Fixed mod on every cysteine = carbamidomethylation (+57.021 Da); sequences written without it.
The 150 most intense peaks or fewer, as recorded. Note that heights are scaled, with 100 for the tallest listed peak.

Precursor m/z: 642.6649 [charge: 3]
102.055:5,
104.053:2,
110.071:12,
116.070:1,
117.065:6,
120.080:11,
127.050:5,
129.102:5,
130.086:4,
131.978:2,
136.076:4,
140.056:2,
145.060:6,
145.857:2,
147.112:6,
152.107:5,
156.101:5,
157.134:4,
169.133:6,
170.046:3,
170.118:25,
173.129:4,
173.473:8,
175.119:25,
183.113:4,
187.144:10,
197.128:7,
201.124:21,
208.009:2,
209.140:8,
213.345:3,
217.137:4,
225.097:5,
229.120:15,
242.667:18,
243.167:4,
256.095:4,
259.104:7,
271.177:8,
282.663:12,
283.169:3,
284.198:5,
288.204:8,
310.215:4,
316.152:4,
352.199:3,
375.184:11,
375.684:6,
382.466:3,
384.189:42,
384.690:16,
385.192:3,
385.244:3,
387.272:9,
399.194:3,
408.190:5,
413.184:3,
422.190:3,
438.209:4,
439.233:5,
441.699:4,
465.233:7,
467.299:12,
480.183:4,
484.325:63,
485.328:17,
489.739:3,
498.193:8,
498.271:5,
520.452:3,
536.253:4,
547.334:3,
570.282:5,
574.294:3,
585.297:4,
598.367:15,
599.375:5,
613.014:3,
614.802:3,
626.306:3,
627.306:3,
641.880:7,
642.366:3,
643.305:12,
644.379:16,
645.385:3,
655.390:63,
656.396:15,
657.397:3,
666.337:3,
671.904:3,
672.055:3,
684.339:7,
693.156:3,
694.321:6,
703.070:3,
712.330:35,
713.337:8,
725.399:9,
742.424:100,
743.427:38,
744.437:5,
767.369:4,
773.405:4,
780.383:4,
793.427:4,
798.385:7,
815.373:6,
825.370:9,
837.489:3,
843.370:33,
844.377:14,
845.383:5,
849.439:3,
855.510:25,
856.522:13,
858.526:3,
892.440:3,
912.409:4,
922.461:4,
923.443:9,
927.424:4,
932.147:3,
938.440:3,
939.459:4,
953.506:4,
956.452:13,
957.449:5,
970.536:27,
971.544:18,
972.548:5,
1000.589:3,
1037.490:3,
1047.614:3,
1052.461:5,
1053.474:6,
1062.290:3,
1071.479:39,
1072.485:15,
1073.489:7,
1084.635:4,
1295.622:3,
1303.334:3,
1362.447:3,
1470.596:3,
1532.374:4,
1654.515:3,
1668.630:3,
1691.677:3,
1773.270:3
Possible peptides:
1. GSESHK[hydroxyisobutyryl]MIDLSGNPVLR, probability 90%
Elemental formula: C81H136N24O28S
Intensity explained: 64%
Bonds covered: 13 of 16
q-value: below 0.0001
Fragment annotation: imm E at 102.055; imm M at 104.053; imm H at 110.071; a2 at 117.065; b2-H2O at 127.050; b2 at 145.060; int. PV-CO at 169.133; int. LS-CO at 173.129; y1 at 175.119; int. LS-H2O at 183.113; int. PV at 197.128; int. LS at 201.124; int. SH at 225.097; int. ID at 229.120; y4(2+) at 242.667; y4(2+) iso1 at 243.167; b3-H2O at 256.095; int. SGN at 259.104; y2-NH3 at 271.177; y2 at 288.204; int. PVL at 310.215; int. DLS at 316.152; int. HK[hydroxyisobutyryl] at 352.199; y3 at 387.272; b7-H2O(2+) at 413.184; b7(2+) at 422.190; int. SHK[hydroxyisobutyryl] at 439.233; y4-NH3 at 467.299; b5-H2O at 480.183; y4 at 484.325; y4 iso1 at 485.328; b5 at 498.193; int. K[hydroxyisobutyryl]MID at 574.294; y5 at 598.367; y5 iso1 at 599.375; y6 at 655.390; y6 iso1 at 656.396; y6 iso2 at 657.397; b6-H2O at 694.321; b6 at 712.330; b6 iso1 at 713.337; y7-NH3 at 725.399; y7 at 742.424; y7 iso1 at 743.427; y7 iso2 at 744.437; a7 at 815.373; y8-H2O at 837.489; b7 at 843.370; b7 iso1 at 844.377; b7 iso2 at 845.383; y8 at 855.510; b8-H2O at 938.440; y9-NH3 at 953.506; b8 at 956.452; b8 iso1 at 957.449; y9 at 970.536; y9 iso1 at 971.544; y9 iso2 at 972.548; b9-H2O at 1053.474; b9 at 1071.479; b9 iso1 at 1072.485; b9 iso2 at 1073.489

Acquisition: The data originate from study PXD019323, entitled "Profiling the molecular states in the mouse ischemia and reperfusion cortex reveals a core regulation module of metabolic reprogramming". The sample under study is from Mus musculus. The proteins had been digested by trypsin. Instrument: Q Exactive Plus (fragmentation by HCD).